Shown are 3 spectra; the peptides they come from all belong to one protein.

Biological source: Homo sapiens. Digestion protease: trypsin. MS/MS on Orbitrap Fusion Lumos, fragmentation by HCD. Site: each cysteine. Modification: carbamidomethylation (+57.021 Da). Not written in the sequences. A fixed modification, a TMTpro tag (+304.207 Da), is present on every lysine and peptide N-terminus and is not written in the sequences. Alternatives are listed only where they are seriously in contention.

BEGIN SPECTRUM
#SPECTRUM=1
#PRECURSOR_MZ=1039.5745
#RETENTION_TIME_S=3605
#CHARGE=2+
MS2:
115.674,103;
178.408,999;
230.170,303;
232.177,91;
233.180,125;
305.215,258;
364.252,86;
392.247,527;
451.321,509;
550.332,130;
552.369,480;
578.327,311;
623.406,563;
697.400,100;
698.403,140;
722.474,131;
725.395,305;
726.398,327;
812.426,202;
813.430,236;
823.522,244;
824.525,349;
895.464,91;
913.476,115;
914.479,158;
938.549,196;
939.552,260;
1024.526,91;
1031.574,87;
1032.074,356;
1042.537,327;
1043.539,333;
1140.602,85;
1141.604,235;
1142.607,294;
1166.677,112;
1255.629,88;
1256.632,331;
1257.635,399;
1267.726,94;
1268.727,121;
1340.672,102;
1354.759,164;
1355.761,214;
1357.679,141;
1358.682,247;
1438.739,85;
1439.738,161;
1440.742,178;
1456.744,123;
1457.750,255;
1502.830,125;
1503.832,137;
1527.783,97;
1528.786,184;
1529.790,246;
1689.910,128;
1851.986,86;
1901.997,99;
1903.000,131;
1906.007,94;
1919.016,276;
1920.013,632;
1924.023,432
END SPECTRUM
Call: SWFSTQVDTVATK
Estimated confidence: secure
Matched peaks: intact tag (305.22), a1 (364.25), b1 (392.25), y1 (451.32), a2 (550.33), y2 (552.37), b2 (578.33), y3 (623.41), a3 (697.40), y4 (722.47), b3 (725.40), b4 (812.43), y5 (823.52), b5-H2O (895.46), b5 (913.48), y6 (938.55), b7 (1140.60), b8 (1255.63)

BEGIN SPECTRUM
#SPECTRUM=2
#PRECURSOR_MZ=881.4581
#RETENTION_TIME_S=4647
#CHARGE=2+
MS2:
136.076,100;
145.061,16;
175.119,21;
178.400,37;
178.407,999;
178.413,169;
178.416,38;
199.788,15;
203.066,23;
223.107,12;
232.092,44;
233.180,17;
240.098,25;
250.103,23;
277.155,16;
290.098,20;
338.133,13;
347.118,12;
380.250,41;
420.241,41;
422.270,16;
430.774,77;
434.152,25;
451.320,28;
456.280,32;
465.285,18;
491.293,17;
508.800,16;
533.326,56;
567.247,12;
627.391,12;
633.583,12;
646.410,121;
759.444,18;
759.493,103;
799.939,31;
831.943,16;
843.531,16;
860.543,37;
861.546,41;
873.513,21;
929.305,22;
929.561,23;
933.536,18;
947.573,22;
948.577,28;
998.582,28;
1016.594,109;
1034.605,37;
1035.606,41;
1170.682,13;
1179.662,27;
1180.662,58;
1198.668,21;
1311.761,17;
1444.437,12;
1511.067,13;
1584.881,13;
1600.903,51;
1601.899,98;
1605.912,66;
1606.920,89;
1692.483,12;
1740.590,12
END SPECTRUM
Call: DLLLTSSYLSDSGS
Estimated confidence: secure
Matched peaks: Imm-Y (136.08), y2-H2O (145.06), y3-H2O (232.09), y3 (250.10), internal SDS (290.10), internal SSY (338.13), y4-H2O (347.12), b1 (420.24), y5-H2O (434.15), b2 (533.33), b3 (646.41), b4 (759.49), b5 (860.54), b6-H2O (929.56), b6 (947.57), b7-H2O (1016.59), b7 (1034.61), b7 M+1 (1035.61), b8-H2O (1179.66)

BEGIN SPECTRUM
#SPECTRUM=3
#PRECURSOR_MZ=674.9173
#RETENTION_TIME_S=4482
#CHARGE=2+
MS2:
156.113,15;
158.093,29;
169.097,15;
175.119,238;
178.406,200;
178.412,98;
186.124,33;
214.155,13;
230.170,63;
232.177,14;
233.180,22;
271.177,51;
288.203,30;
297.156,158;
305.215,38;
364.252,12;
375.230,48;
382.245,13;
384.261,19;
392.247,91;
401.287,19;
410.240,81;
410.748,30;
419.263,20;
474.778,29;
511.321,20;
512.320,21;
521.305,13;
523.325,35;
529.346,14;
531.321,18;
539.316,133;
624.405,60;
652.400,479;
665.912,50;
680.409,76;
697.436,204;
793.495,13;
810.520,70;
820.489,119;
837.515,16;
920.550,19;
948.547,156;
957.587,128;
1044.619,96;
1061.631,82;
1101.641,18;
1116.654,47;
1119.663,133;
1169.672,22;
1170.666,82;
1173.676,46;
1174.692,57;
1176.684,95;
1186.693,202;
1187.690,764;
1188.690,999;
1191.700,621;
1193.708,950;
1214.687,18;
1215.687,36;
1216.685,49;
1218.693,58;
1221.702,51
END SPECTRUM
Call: SFLPAQLLR
Estimated confidence: secure
Matched peaks: y1-NH3 (158.09), y1 (175.12), y2-NH3 (271.18), y2 (288.20), internal PAQ (297.16), intact tag (305.22), a1 (364.25), y3-NH3 (384.26), b1 (392.25), y3 (401.29), internal LPAQ (410.24), a2 (511.32), y4-NH3 (512.32), b2-H2O (521.31), internal PAQLL (523.33), y4 (529.35), b2 (539.32), a3 (624.41), b3 (652.40), p-H2O 2+ (665.91), y6-NH3 (680.41), y6 (697.44), y7-NH3 (793.50), y7 (810.52), b5 (820.49), a6 (920.55), b6 (948.55), y8 (957.59), b7 (1061.63)

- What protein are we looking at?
  Amino acid transporter heavy chain SLC3A2 (SLC3A2, P08195).

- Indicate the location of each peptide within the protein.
  SWFSTQVDTVATK (317-329), DLLLTSSYLSDSGS (397-410), SFLPAQLLR (443-451).

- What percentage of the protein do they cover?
  Coverage = 36/630 residues = 6%.